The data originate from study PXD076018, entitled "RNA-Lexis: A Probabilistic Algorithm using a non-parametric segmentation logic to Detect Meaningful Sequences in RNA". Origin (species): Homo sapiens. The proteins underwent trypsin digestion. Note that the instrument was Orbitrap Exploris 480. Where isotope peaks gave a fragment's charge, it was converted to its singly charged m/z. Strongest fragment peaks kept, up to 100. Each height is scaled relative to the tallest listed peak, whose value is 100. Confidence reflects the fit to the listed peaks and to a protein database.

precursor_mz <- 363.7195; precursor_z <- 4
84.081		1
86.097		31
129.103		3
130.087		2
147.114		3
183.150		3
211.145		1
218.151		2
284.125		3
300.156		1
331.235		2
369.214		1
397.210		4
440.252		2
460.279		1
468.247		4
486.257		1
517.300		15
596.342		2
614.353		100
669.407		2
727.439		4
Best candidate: SQLDIIIHSLK[+57.0215]K
Match confidence: 15%
Next best: SQLDIIIH[+57.0215]SLKK, probability 10%; [+57.0215]-SQLDIIIHSLKK, probability 10%
Same sequence; the site is what is uncertain.
Measured neutral mass: 1450.849 Da
Interpreted peaks (first sequence): 86.097 is imm(L/I); 147.114 is y1; 129.103 is y1-H2O; 669.407 is y5; 130.087 is y1-NH3; 84.081 is imm(K-NH3)